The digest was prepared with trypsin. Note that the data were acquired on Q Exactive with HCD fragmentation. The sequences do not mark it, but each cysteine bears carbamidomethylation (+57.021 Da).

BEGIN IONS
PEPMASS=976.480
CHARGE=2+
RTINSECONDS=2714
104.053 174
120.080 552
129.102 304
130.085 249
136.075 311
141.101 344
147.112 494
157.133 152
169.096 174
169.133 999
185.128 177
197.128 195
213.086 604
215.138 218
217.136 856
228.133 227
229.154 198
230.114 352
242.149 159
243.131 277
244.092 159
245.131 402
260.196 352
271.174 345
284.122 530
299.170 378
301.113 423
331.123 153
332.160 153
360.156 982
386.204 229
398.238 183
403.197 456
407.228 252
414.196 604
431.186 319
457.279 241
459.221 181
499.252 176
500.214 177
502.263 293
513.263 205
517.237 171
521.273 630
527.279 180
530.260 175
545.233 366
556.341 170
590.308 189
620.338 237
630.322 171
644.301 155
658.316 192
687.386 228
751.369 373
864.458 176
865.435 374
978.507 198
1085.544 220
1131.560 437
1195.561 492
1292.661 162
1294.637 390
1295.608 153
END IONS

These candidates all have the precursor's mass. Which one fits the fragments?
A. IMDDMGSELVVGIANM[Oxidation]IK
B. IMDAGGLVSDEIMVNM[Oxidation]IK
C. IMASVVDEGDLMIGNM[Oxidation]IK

It is B, IMDAGGLVSDEIMVNM[Oxidation]IK.

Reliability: 99%
Ions assigned: {"immonium M": 104.053, "y1-H2O": 129.102, "y1-NH3": 130.085, "y1": 147.112, "a2": 217.136, "GGL internal": 228.133, "DAG internal": 244.092, "b2": 245.131, "y2": 260.196, "AGGL internal": 299.170, "DAGG internal": 301.113, "a3": 332.160, "b3": 360.156, "a4": 403.197, "y3": 407.228, "b4": 431.186, "a6": 517.237, "y4": 521.273, "b6": 545.233, "y5-CH4SO": 556.341, "y5": 620.338, "a7": 630.322, "b7": 658.316, "y6": 751.369, "y7": 864.458, "y10-CH4SO": 1131.560, "y10": 1195.561, "y11": 1294.637}